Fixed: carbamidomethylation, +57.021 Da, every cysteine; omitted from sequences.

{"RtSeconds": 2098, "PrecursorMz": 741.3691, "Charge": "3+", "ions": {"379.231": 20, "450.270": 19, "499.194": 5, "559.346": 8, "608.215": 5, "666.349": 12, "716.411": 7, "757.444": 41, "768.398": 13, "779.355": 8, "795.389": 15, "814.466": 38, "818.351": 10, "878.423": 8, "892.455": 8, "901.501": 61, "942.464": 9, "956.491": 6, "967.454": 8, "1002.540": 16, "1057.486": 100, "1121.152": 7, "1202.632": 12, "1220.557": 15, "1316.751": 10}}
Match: (pyro)-QKPISEEFDYTSGPTIEVAK
Est. probability: 99%
PTMs: cyclisation to pyroglutamate on the N-terminus
Mass error: +2.9 ppm
Explained intensity: 77%
Bonds covered: 10 of 19
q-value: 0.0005
Order taken from the database: Q1-I4, S5-E6, P14-T15, I16-K20
Annotation: 379.231 (y7++) | 450.270 (b4) | 559.346 (y5) | 666.349 (b6) | 757.444 (y7) | 795.389 (b7) | 814.466 (y8) | 901.501 (y9) | 942.464 (b8) | 1002.540 (y10) | 1057.486 (b9) | 1220.557 (b10)

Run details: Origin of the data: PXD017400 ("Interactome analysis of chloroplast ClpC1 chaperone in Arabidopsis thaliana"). The sample comes from Arabidopsis thaliana. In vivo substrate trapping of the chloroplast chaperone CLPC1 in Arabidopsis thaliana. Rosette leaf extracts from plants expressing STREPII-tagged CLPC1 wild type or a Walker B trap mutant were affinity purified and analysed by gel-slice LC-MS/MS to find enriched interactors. Conditions of this sample: material: rosette leaf, StrepTactin affinity eluate. Cleavage enzyme: trypsin. Acquired on Q Exactive.